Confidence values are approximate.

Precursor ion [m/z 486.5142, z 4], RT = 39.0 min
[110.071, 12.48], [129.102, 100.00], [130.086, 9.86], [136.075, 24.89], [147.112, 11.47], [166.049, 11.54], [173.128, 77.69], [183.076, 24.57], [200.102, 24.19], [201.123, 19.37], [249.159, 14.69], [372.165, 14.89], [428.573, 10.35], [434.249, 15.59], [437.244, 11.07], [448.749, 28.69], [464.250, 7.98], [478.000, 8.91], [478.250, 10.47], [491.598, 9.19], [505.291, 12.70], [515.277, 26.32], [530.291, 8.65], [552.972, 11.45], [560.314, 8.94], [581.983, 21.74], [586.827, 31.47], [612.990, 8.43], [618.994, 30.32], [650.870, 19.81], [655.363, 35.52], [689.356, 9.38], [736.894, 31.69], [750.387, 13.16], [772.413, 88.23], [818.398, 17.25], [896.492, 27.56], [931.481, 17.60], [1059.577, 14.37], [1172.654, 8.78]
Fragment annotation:
110.071: immonium H
129.102: y1-H2O
130.086: y1-NH3
136.075: immonium Y
147.112: y1
173.128: int SI-CO
183.076: b2-NH3
200.102: b2
201.123: int SI
372.165: int AYH
437.244: y10(3+)
491.598: y11(3+)
515.277: y12(3+)
530.291: y8(2+)
552.972: y13(3+)
560.314: y4
581.983: y14(3+)
655.363: y10(2+)
689.356: y5
736.894: y11(2+)
772.413: y12(2+)
818.398: y6
931.481: y7
1059.577: y8
1172.654: y9
Matches:
#1 AQSIAYHLKIEEQREK, probability 0.99
Modified residues: none; Formula: C85H139N25O27; Calculated monoisotopic mass: 1942.0272 Da; Share of listed intensity explained: 72%; Backbone bonds with an ion: 12 of 15; Source protein: SPARC-like protein 1 (SPARCL1, Q14515); Position in protein: 374-389; Measured neutral mass: 1942.028 Da; Residues the ladder does not order: A1-Q2, Q13-E15

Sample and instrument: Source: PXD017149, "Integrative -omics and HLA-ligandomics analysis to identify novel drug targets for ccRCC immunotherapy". The sample was prepared from Homo sapiens. Recorded for this sample: material: tumor tissue; clinical group: clear cell renal cell carcinoma; extract: HLA class II peptides (Tü39 and L243 immunoprecipitation). There was no protease digestion in this experiment. Instrument used: LTQ Orbitrap. Fragmentation used: HCD.